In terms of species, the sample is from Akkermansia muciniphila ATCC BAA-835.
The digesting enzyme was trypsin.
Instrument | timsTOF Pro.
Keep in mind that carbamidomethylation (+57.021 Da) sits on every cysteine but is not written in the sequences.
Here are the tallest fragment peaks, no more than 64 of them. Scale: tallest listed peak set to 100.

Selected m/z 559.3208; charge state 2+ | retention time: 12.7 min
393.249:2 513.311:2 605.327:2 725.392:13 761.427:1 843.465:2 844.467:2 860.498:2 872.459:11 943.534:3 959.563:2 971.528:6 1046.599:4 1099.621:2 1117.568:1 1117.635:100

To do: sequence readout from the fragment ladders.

Precursor (2+) at m/z 559.3208: neutral mass 1116.627 Da.

y ladder from the C-terminus, baseline water + proton = 19.018:
y 393.249: +374.231 = a gap that this step does not resolve
y 605.327: +212.078 = perhaps D + P (order unknown)
y 761.427: +156.100 = R
y 860.498: +99.071 = V
y 959.563: +99.065 = V
y 1046.599: +87.036 = S
The gap from the last y ion to the whole peptide (MH+) is 71.04, which corresponds to A

Stepping through the b ions from the N-terminus, beginning from a proton (1.007):
b 513.311: +512.304 = a gap that this step does not resolve
b 725.392: +212.081 = perhaps D + P (order unknown)
b 872.459: +147.067 = F
b 971.528: +99.069 = V
What remains between the final b ion and the whole peptide (MH+, less water)? 128.10 = K

Combined: ASVVR[212.081]FVK. These steps give only the mass of each gap.

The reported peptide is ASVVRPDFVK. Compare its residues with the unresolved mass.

The gap of 212.081 is PD, calculated 212.080.
Total: 1116.629 Da calculated, 1116.627 Da from the precursor.

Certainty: firm
Annotated peaks:
| m/z | ion |
|---|---|
| 393.249 | y3 |
| 513.311 | b5 |
| 605.327 | y5 |
| 725.392 | b7 |
| 761.427 | y6 |
| 843.465 | y7-NH3 |
| 844.467 | a8 |
| 860.498 | y7 |
| 872.459 | b8 |
| 943.534 | a9 |
| 959.563 | y8 |
| 971.528 | b9 |
| 1046.599 | y9 |
| 1117.635 | parent |